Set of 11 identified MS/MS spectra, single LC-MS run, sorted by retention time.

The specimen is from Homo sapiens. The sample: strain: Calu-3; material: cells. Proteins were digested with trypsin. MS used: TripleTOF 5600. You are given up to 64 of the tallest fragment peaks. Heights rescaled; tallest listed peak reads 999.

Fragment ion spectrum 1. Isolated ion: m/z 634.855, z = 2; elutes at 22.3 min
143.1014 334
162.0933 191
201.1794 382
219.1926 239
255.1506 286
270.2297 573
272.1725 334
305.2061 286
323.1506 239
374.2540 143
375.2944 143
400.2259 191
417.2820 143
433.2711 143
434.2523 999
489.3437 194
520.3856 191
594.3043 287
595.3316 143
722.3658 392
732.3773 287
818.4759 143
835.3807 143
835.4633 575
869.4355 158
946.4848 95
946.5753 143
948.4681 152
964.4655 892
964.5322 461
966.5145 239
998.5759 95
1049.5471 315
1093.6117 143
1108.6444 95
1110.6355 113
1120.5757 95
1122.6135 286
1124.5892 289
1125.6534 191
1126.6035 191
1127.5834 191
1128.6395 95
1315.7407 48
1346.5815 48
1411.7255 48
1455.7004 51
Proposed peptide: [iTRAQ8plex]-EIQGHQPR (confidence 0.98)
Elemental formula: C47[13C]7H89N18[15N]O16 | Cleavages seen: 5 of 7 | Measured neutral mass: 1267.695 Da
Explained peaks: y2 (272.1725), y3 (400.2259), b1 (434.2523), y5 (594.3043), y6 (722.3658), y7 (835.4633)

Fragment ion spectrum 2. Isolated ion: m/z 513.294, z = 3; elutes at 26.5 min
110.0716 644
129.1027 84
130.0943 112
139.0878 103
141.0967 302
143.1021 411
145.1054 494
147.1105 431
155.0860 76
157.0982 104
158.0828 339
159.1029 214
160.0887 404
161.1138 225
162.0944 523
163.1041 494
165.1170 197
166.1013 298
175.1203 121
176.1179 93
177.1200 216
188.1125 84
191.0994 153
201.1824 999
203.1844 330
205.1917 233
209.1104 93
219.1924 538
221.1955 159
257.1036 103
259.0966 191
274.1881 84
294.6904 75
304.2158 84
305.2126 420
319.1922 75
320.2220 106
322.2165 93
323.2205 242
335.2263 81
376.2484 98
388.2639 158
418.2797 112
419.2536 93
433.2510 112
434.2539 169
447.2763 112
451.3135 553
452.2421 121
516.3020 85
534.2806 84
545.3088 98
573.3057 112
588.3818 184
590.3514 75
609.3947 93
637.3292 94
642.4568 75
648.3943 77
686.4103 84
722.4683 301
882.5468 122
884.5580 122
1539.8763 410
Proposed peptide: [iTRAQ8plex]-M[Oxidation]QGLEAHK[iTRAQ8plex] (confidence 0.85)
Elemental formula: C52[13C]14H112N18[15N]2O19S | Cleavages seen: 4 of 7 | Measured neutral mass: 1536.860 Da
Explained peaks: imm H (110.0716), y2++ (294.6904), intact tag (305.2126), y1 (451.3135), b1 (452.2421), b2-CH4SO (516.3020), y2 (588.3818), b3 (637.3292), b4-CH4SO (686.4103)

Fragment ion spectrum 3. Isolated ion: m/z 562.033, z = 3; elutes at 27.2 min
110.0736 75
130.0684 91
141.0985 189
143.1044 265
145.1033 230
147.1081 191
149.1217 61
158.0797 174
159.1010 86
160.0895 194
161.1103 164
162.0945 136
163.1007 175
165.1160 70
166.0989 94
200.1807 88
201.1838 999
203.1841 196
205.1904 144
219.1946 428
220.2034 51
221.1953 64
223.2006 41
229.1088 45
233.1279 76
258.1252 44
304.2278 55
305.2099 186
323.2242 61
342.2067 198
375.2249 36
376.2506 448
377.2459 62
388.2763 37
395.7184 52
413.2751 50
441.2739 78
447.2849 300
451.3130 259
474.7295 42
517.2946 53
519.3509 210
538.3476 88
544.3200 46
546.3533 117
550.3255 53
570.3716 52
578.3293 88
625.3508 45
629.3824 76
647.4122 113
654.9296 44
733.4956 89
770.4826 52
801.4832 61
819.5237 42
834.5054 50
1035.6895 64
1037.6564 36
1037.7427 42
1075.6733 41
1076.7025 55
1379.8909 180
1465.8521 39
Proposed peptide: [iTRAQ8plex]-AAVTPGK[iTRAQ8plex]K[iTRAQ8plex] (confidence 0.99)
Elemental formula: C55[13C]21H134N19[15N]3O19 | Cleavages seen: 6 of 7 | Measured neutral mass: 1683.077 Da
Explained peaks: b1 (376.2506), y6+++ (413.2751), b2 (447.2849), y1 (451.3130), y4++ (519.3509), b3 (546.3533), b4-H2O (629.3824), b4 (647.4122), y7++ (654.9296), b6 (801.4832)

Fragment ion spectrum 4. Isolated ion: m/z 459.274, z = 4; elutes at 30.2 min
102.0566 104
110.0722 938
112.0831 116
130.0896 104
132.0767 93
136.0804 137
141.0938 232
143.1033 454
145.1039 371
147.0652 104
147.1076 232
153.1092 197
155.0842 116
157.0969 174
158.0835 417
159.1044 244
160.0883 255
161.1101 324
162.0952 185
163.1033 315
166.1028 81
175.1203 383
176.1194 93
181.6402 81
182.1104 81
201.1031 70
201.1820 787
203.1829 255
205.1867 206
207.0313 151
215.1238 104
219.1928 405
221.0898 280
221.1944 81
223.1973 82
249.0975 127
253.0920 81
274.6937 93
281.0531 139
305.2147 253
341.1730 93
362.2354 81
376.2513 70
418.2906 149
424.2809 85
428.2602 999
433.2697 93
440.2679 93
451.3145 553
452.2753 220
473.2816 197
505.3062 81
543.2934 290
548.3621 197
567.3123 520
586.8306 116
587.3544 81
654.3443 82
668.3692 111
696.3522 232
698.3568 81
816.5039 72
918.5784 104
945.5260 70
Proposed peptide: [iTRAQ8plex]-IRQNEINNPK[iTRAQ8plex] (confidence 0.90)
Elemental formula: C65[13C]14H136N24[15N]2O23 | Cleavages seen: 6 of 9 | Measured neutral mass: 1833.067 Da
Explained peaks: y2++ (274.6937), b1 (418.2906), y1 (451.3145), b5++ (473.2816), y2 (548.3621), b7++ (586.8306), b4 (816.5039), b5 (945.5260)

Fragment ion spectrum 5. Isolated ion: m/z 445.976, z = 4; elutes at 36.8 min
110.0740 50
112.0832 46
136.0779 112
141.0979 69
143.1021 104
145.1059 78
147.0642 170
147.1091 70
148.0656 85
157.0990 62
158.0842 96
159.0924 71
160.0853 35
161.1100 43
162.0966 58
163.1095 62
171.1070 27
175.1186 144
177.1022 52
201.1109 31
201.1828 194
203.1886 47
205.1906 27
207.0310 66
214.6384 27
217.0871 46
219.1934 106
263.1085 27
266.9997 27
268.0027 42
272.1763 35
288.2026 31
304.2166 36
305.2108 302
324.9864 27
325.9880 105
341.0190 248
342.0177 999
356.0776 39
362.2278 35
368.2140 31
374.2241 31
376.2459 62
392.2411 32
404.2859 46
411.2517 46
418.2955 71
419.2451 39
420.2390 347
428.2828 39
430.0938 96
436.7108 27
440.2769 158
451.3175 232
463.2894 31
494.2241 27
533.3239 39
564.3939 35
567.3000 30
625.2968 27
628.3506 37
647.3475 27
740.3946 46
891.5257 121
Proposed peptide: [iTRAQ8plex]-DLGGFDEDAEPRR (confidence 0.90)
Elemental formula: C68[13C]7H117N22[15N]O27 | Cleavages seen: 7 of 12 | Measured neutral mass: 1779.875 Da
Explained peaks: y1 (175.1186), y3++ (214.6384), intact tag (305.2108), a1 (392.2411), y3-NH3 (411.2517), b1 (420.2390), y7++ (436.7108), y8++ (494.2241), b2 (533.3239), y5 (628.3506)

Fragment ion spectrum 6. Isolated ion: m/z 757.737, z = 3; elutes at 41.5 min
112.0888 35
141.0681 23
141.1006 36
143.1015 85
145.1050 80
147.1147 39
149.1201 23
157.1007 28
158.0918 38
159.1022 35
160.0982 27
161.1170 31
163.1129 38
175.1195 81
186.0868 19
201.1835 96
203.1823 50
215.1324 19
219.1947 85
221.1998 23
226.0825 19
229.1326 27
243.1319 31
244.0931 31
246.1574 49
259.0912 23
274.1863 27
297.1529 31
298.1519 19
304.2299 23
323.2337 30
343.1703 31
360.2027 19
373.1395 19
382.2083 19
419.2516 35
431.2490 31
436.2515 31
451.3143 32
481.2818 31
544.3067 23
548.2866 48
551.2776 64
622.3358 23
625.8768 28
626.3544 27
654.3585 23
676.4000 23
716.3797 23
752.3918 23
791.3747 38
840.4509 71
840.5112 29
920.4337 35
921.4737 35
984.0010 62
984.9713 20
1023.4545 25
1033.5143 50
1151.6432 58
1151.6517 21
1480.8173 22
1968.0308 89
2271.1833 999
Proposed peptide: [iTRAQ8plex]-NENEEILERPAQLANAR (confidence 0.90)
Elemental formula: C88[13C]7H159N30[15N]O33 | Cleavages seen: 8 of 16 | Measured neutral mass: 2270.189 Da
Explained peaks: imm R-NH3 (112.0888), y1-NH3 (158.0918), y1 (175.1195), y2-NH3 (229.1326), y2 (246.1574), y3-NH3 (343.1703), y3 (360.2027), b1 (419.2516), y12++ (676.4000), b9++ (716.3797), b4 (791.3747), b5 (920.4337), b6 (1033.5143), y13 (1480.8173)

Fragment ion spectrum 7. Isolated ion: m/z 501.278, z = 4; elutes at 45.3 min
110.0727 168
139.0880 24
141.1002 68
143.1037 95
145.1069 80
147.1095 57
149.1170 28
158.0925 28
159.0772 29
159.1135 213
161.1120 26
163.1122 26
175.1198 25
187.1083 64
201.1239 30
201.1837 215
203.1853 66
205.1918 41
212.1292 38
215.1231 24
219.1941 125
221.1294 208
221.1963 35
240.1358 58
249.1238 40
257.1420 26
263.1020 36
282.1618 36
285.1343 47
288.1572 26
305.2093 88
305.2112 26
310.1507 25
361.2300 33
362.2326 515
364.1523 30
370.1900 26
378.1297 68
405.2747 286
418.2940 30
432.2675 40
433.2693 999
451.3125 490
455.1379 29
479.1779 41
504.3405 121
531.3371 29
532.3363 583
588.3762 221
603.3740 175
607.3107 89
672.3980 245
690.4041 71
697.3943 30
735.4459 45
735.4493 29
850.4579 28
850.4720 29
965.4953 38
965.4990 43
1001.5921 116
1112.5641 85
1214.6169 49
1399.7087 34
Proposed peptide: [iTRAQ8plex]-GAVASVTFDDFHK[iTRAQ8plex] (confidence 0.99)
Elemental formula: C77[13C]14H140N22[15N]2O26 | Cleavages seen: 12 of 12 | Measured neutral mass: 2001.083 Da
Explained peaks: imm H (110.0727), AS internal (159.0772), SV-CO internal (159.1135), SV internal (187.1083), VT internal (201.1239), TF-CO internal (221.1294), TF internal (249.1238), FD internal (263.1020), FH internal (285.1343), intact tag (305.2112), b1 (362.2326), FDD internal (378.1297), a2 (405.2747), b2 (433.2693), y1 (451.3125), TFDD internal (479.1779), a3 (504.3405), b3 (532.3363), y2 (588.3762), b4 (603.3740), y7++ (607.3107), b5-H2O (672.3980), b5 (690.4041), y3 (735.4459), y4 (850.4720), y5 (965.4990), y6 (1112.5641), y9 (1399.7087)

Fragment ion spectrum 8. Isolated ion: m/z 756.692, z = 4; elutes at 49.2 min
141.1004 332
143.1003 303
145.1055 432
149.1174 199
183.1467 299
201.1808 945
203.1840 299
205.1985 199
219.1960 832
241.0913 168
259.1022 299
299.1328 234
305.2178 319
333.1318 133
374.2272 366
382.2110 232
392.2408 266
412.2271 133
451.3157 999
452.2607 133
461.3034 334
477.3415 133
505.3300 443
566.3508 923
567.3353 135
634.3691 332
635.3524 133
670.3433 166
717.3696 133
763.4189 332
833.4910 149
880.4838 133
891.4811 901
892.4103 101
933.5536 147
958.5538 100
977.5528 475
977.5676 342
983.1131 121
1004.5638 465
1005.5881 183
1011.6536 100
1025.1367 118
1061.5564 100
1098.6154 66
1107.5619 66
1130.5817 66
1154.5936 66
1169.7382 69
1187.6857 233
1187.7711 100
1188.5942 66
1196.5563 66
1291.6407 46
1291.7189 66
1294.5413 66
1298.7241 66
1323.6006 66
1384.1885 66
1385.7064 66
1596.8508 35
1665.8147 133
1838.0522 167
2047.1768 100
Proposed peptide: [iTRAQ8plex]-SIEEQLGTEIK[iTRAQ8plex]PIPSNIDK[iTRAQ8plex] (confidence 0.99)
Elemental formula: C113[13C]21H227N32[15N]3O42 | Cleavages seen: 10 of 18 | Measured neutral mass: 3022.739 Da
Explained peaks: PSN internal (299.1328), b1 (392.2408), y1 (451.3157), a2 (477.3415), b2 (505.3300), y2 (566.3508), b3 (634.3691), b4 (763.4189), b5 (891.4811), b12-H2O++ (958.5538), y6 (977.5528), b6 (1004.5638), y8 (1187.6857), b13 (2047.1768)

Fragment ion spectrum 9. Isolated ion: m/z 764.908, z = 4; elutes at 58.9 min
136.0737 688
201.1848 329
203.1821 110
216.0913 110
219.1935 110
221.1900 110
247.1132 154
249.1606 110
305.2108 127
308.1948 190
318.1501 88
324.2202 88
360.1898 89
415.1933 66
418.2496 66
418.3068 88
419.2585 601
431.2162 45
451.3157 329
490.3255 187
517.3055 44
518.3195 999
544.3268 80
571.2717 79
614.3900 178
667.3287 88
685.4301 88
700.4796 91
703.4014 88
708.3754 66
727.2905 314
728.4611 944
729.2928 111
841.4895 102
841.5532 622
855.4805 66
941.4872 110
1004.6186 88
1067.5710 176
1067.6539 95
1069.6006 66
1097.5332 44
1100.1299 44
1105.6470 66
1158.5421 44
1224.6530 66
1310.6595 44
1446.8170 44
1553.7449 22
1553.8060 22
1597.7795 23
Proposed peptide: [iTRAQ8plex]-NVPILYTASQAC[Methylthio]LQHPDVAAYK[iTRAQ8plex] (confidence 0.90)
Elemental formula: C123[13C]14H218N34[15N]2O38S2 | Cleavages seen: 9 of 21 | Measured neutral mass: 3055.603 Da
Explained peaks: imm Y (136.0737), b1 (419.2585), y1 (451.3157), a2 (490.3255), b2 (518.3195), y2 (614.3900), y3 (685.4301), b4 (728.4611), b5 (841.5532), b6 (1004.6186), b7 (1105.6470), y21-H2O++ (1310.6595)

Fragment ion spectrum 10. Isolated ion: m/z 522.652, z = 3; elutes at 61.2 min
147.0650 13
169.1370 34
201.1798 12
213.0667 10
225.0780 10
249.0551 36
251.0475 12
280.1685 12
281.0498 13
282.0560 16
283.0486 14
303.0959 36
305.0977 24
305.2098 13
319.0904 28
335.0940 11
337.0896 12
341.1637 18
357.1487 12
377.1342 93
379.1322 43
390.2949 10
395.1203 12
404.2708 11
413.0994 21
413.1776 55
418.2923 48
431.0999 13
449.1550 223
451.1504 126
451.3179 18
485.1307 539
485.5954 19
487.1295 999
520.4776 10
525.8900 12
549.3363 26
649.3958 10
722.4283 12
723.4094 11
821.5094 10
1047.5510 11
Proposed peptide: [iTRAQ8plex]-LMVPVTVVFTR (confidence 0.90)
Elemental formula: C66[13C]7H124N17[15N]O17S | Cleavages seen: 3 of 10 | Measured neutral mass: 1564.934 Da
Explained peaks: intact tag (305.2098), a1 (390.2949), b1 (418.2923), b2 (549.3363), y6 (722.4283)

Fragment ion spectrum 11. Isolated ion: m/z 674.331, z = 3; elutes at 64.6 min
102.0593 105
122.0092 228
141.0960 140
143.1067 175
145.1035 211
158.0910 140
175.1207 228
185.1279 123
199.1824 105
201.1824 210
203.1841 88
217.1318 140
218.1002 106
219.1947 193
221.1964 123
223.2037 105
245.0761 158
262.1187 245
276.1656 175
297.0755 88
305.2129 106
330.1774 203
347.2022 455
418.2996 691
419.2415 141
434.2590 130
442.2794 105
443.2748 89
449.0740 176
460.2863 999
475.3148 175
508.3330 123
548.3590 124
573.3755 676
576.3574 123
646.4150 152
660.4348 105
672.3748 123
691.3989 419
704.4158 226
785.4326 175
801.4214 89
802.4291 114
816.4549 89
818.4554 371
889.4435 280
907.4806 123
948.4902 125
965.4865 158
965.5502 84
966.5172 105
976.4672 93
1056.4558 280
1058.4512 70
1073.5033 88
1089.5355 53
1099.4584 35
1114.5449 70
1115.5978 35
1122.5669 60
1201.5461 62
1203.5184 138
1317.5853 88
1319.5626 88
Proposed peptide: [iTRAQ8plex]-LGTDESC[Methylthio]FNMILATR (confidence 0.99)
Elemental formula: C78[13C]7H141N22[15N]O27S3 | Cleavages seen: 14 of 14 | Measured neutral mass: 2019.971 Da
Explained peaks: y1-NH3 (158.0910), y1 (175.1207), LA internal (185.1279), DE internal (245.0761), FN internal (262.1187), y2 (276.1656), intact tag (305.2129), y3-NH3 (330.1774), y3 (347.2022), b1 (418.2996), y4-H2O (442.2794), y4 (460.2863), b2 (475.3148), y5 (573.3755), b3 (576.3574), b4 (691.3989), y6 (704.4158), y7-NH3 (801.4214), b5-H2O (802.4291), y7 (818.4554), b6-H2O (889.4435), b6 (907.4806), y8-NH3 (948.4902), b7 (1056.4558), y10 (1201.5461), b8 (1203.5184), b9 (1317.5853)